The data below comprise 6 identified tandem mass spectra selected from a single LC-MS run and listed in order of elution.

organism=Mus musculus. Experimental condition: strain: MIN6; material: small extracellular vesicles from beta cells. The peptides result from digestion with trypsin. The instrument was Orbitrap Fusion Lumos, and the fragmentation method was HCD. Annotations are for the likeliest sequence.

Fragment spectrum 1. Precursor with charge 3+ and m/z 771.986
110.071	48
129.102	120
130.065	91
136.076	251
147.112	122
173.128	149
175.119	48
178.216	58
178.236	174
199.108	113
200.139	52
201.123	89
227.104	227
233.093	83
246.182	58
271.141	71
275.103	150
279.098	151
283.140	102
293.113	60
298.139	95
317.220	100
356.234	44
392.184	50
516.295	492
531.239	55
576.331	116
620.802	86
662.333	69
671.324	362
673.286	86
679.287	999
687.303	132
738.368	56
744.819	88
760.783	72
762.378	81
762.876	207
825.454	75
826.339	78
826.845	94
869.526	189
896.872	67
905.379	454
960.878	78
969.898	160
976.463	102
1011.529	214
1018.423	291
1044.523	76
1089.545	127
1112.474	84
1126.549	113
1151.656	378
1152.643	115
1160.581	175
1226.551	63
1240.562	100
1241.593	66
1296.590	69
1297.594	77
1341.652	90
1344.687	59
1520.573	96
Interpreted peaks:
- imm. H, 110.071
- imm. Y, 136.076
- y1, 175.119
- b2, 279.098
- int. PEA, 298.139
- y4, 516.295
- y17 3+, 679.287
- y11 2+, 687.303
- y12 2+, 744.819
- b7, 826.339
- y15-NH3 2+, 896.872
- y15 2+, 905.379
- y16-H2O 2+, 960.878
- y16 2+, 969.898
- y17 2+, 1018.423
- y9, 1112.474
Candidate: YDPEASYDFNDNDHDPFPR (90%)
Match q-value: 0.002
Peptide ends: one end was not made by the enzyme

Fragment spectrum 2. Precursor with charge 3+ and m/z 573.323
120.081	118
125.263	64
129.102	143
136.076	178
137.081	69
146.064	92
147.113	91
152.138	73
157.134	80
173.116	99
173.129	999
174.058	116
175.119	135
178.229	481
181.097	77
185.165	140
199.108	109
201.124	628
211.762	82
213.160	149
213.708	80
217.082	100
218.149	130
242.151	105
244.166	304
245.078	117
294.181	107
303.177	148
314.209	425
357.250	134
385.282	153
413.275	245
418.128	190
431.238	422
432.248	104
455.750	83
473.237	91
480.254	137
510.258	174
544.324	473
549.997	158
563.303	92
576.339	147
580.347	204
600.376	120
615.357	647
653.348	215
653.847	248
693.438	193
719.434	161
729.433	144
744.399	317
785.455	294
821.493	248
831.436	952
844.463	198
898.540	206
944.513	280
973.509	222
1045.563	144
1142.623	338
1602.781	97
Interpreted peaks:
- imm. Y, 136.076
- a2, 173.129
- y1, 175.119
- int. PT-H2O, 181.097
- int. LV-CO, 185.165
- int. PT, 199.108
- b2, 201.124
- int. LV, 213.160
- int. SE, 217.082
- int. LQ, 242.151
- y2, 303.177
- b3, 314.209
- a4, 385.282
- b4, 413.275
- y3, 431.238
- y4, 544.324
- y10-NH3 2+, 563.303
- b5, 576.339
- y5, 615.357
- y11 2+, 653.348
- y11 2+ M+1, 653.847
- y6, 744.399
- y7, 831.436
- y8, 944.513
- y9, 1045.563
- y10, 1142.623
Candidate: SLLVYPTLSEALQQR (99%)
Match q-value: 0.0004
Protein's organism: Mus musculus
Peptide ends: one end was not made by the enzyme

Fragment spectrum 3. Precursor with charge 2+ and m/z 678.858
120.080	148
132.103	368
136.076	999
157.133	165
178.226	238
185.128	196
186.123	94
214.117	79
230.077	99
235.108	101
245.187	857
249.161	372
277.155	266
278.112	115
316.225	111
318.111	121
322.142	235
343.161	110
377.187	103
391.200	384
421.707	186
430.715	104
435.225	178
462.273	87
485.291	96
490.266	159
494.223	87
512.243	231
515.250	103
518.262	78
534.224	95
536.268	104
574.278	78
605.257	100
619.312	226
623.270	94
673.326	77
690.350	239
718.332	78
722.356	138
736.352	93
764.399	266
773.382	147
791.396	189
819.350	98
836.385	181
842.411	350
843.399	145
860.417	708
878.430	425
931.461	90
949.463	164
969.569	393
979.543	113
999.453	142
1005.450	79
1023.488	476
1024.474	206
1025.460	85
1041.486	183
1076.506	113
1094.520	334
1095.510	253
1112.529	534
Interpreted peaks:
- y1, 132.103
- imm. Y, 136.076
- int. AL-CO, 157.133
- int. AL, 185.128
- int. YA, 235.108
- y2, 245.187
- a2, 249.161
- b2, 277.155
- int. YN, 278.112
- y3, 316.225
- int. SYA, 322.142
- int. NVE, 343.161
- b3, 391.200
- int. SYAL, 435.225
- a4, 462.273
- b4, 490.266
- b5, 619.312
- b6-NH3, 673.326
- b6, 690.350
- b7-H2O, 773.382
- b7, 791.396
- b8-H2O, 860.417
- b8, 878.430
- b9-H2O, 1023.488
- b9-NH3, 1024.474
- b9, 1041.486
- b10-H2O, 1094.520
- b10-NH3, 1095.510
- b10, 1112.529
Candidate: LYNVEATSYALL (99%)
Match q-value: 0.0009
Peptide ends: one end was not made by the enzyme

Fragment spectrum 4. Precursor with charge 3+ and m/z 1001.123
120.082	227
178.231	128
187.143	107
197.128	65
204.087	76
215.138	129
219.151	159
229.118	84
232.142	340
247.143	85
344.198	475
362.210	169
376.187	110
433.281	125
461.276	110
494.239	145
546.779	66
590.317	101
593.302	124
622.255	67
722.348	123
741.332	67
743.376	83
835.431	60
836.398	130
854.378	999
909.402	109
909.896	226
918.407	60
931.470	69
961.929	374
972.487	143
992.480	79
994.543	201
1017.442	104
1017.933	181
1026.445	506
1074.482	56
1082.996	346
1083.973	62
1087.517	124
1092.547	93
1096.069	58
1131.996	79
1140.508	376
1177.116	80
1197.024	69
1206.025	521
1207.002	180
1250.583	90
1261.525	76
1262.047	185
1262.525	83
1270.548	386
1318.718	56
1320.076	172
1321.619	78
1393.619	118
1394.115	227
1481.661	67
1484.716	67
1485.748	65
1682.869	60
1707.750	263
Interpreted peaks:
- imm. F, 120.082
- a2, 187.143
- b2-H2O, 197.128
- b2, 215.138
- int. FV-CO, 219.151
- int. VE, 229.118
- y2, 232.142
- int. FV, 247.143
- b3-H2O, 344.198
- b3, 362.210
- int. FVE, 376.187
- a4, 433.281
- b4, 461.276
- y4, 494.239
- b5, 590.317
- y5, 593.302
- y6, 722.348
- y12 2+, 741.332
- y7, 835.431
- b7, 836.398
- y14 2+, 854.378
- y15-H2O 2+, 909.402
- y15-NH3 2+, 909.896
- y15 2+, 918.407
- b8-H2O, 931.470
- y16 2+, 961.929
- y8, 972.487
- y17-H2O 2+, 1017.442
- y17-NH3 2+, 1017.933
- y17 2+, 1026.445
- y18-NH3 2+, 1074.482
- y18 2+, 1082.996
- y9, 1087.517
- y19-NH3 2+, 1131.996
- y19 2+, 1140.508
- y20-H2O 2+, 1197.024
- y20 2+, 1206.025
- y10, 1250.583
- y21-H2O 2+, 1261.525
- y21-NH3 2+, 1262.047
- y21 2+, 1270.548
- y22 2+, 1320.076
- y11, 1321.619
- y23 2+, 1393.619
- y23 2+ M+1, 1394.115
- y12, 1481.661
- y14, 1707.750
Candidate: LTFVEMDIESQPEC[Carbamidomethyl]AYDHLEVFDGR with an M+1 precursor (99%)
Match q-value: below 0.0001
Protein's organism: Mus musculus

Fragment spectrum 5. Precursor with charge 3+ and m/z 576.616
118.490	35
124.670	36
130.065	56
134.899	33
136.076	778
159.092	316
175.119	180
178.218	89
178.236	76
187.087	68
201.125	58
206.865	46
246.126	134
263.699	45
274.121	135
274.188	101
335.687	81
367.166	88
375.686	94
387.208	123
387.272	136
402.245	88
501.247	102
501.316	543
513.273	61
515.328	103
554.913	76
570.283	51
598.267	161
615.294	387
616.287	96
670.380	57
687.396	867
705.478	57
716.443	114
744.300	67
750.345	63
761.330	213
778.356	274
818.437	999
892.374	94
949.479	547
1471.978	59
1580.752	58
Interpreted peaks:
- imm. Y, 136.076
- imm. W, 159.092
- y1, 175.119
- a2, 246.126
- b2, 274.121
- y2, 274.188
- y5-NH3 2+, 335.687
- b3, 387.208
- y3, 387.272
- b4, 501.247
- y4, 501.316
- prec-H2O 3+, 570.283
- b5-NH3, 598.267
- b5, 615.294
- y5, 687.396
- b6-NH3, 761.330
- b6, 778.356
- y6, 818.437
- b7-NH3, 892.374
- y7, 949.479
Candidate: C[Carbamidomethyl]LLNNYMMWNLVR with an M+1 precursor (99%)
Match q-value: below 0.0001
Protein's organism: Mus musculus

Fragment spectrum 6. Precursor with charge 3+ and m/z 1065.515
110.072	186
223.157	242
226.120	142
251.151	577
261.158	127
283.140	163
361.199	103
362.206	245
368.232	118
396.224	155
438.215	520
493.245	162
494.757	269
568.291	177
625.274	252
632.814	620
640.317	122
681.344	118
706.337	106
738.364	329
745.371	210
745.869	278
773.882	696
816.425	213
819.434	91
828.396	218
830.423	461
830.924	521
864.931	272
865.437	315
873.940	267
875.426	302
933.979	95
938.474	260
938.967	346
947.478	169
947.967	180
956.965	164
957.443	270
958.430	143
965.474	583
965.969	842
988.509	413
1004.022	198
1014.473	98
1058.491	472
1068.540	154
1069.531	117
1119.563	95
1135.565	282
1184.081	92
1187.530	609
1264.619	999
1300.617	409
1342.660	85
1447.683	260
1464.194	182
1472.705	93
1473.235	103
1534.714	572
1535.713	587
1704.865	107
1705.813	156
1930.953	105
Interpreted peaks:
- imm. H, 110.072
- a2, 223.157
- int. PQ, 226.120
- b2, 251.151
- y2, 261.158
- int. PQG, 283.140
- b3-H2O, 361.199
- y3, 362.206
- int. PQGI, 396.224
- b7 2+, 438.215
- y4, 493.245
- b8 2+, 494.757
- b9 2+, 568.291
- b5, 625.274
- b10 2+, 632.814
- y5, 640.317
- b11 2+, 681.344
- b6, 738.364
- b12 2+, 745.371
- b12 2+ M+1, 745.869
- b13 2+, 773.882
- y7, 828.396
- b14 2+, 830.423
- b14 2+ M+1, 830.924
- b15-H2O 2+, 864.931
- b15-NH3 2+, 865.437
- b15 2+, 873.940
- b7, 875.426
- b16-H2O 2+, 938.474
- b16-NH3 2+, 938.967
- b16 2+, 947.478
- y17-NH3 2+, 956.965
- y8, 957.443
- y17 2+, 965.474
- y17 2+ M+1, 965.969
- b8, 988.509
- b17 2+, 1004.022
- y9, 1058.491
- b18 2+, 1068.540
- b9, 1135.565
- y10, 1187.530
- b10, 1264.619
- y11, 1300.617
- y23 2+, 1342.660
- y12, 1447.683
- b12-NH3, 1472.705
- y13, 1534.714
- y13 M+1, 1535.713
Candidate: HLQMDIHIFEPQGISFLETESTFMTNK with an M+1 precursor (90%)
Protein's organism: Bos taurus